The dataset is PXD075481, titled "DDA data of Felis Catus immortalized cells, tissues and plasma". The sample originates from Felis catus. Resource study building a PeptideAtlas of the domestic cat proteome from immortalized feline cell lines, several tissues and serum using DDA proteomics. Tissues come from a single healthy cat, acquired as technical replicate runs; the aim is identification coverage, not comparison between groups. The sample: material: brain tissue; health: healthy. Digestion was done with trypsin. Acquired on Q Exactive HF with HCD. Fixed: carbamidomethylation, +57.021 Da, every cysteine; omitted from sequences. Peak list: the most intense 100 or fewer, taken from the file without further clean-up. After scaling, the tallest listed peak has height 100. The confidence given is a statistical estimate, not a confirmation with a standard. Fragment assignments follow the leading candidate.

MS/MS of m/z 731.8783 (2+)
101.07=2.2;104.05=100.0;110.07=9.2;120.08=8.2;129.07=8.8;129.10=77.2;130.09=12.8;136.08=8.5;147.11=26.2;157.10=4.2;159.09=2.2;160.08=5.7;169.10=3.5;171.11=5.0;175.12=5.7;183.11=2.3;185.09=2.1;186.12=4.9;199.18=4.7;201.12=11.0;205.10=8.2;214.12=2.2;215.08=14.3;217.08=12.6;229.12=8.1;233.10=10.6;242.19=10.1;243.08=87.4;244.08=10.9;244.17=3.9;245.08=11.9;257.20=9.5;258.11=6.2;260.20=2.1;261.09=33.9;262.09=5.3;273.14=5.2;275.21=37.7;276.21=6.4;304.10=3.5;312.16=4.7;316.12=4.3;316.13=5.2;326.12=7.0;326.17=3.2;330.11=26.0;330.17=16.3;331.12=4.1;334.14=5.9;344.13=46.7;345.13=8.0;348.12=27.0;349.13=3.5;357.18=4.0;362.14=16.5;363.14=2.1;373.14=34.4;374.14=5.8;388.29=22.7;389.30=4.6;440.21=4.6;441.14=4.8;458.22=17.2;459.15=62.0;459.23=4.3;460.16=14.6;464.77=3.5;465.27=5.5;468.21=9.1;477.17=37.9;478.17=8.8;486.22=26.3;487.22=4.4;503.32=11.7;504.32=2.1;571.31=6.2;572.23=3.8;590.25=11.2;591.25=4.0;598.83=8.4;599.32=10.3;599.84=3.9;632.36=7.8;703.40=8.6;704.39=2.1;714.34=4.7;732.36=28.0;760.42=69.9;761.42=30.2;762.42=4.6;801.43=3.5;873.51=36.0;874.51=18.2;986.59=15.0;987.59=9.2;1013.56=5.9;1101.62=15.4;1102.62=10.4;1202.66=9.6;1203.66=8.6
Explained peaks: int(GA-CO) 101.07, Imm-M 104.05, int(GA) 129.07, y1-H2O 129.10, y1-NH3 130.09, y1 147.11, int(LG) 171.11, int(DL-CO) 201.12, int(TD) 217.08, int(DL) 229.12, a2 233.10, int(IK) 242.19, b2-H2O 243.08, b2-H2O isotope 244.08, int(ED) 245.08, y2-H2O 257.20, int(GAE) 258.11, b2 261.09, b2 isotope 262.09, y2 275.21, y2 isotope 276.21, int(TDL-H2O) 312.16, int(MTD-H2O) 330.11, int(TDL) 330.17, int(MTD-H2O) isotope 331.12, a3 334.14, b3-H2O 344.13, b3-H2O isotope 345.13, int(MTD) 348.12, int(MTD) isotope 349.13, b3 362.14, b3 isotope 363.14, int(GAED) 373.14, int(GAED) isotope 374.14, y3 388.29, y3 isotope 389.30, b4-H2O 459.15, b4-H2O isotope 460.16, b4 477.17, b4 isotope 478.17, y4 503.32, y4 isotope 504.32, b5-H2O 572.23, b5 590.25, b5 isotope 591.25, y5 632.36, y6 703.40, y7 760.42, y7 isotope 761.42, y7 2nd isotope 762.42, y8 873.51, y8 isotope 874.51, y9 986.59, y9 isotope 987.59, y10 1101.62, y10 isotope 1102.62, y11 1202.66, y11 isotope 1203.66
Assignment: [Acetyl]-SMTDLLGAEDIKK
Probability correct: 99%
Molecular formula: C62H107N15O23S
Calculated mass: 1461.7385 Da
Share of listed intensity explained: 80%
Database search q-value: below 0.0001
Source protein: Parvalbumin alpha (PVALB, P80079)
Taxon: Felis catus
Precursor neutral mass: 1461.742 Da
Order not fixed by the main ion series: S1-M2